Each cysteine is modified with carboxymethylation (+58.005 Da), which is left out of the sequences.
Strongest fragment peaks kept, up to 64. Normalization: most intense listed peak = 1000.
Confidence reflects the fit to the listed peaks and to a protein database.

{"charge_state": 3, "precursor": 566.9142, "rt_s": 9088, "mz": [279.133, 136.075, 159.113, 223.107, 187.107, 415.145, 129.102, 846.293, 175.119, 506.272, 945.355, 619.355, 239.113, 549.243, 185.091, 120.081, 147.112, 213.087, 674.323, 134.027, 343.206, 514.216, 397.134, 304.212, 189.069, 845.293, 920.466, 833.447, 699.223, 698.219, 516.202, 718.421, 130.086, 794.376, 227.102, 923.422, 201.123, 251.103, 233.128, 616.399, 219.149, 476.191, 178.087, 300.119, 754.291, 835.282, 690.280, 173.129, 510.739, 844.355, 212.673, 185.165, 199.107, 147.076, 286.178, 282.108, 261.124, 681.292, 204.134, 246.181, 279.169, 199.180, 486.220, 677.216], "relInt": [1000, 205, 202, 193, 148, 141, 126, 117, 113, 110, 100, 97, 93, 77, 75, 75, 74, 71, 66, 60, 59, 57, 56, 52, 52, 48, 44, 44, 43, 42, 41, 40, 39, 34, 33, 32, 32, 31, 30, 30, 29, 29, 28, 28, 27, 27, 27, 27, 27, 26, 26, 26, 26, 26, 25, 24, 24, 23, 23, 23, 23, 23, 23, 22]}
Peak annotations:
129.102: y(1)-H2O
130.086: y(1)-NH3
147.112: y(1)
246.181: y(2)
516.202: b(4)
616.399: y(6)
677.216: b(5)
835.282: b(7)
Match: REDDCTGSCSVALVK (very likely, 90%)
PTMs: only the fixed ones | Calculated monoisotopic mass: 1697.7237 Da | Bond coverage: 6 of 14 | Protein: Ankyrin-2 isoform 1 (ANK2, U3FYB0) | Residues: 2334-2348 | Residues whose order the peaks leave open: R1-D4, T6-G7, S8-C9, S10-L13

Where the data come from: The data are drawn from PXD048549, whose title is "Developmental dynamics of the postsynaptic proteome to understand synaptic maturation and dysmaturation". Species in the dataset: Callithrix jacchus and Mus musculus. Recorded for this sample: health: normal; time: adult; extract: postsynaptic density fraction. The proteins were cleaved with trypsin. Recorded with HCD fragmentation (instrument: Q Exactive HF-X).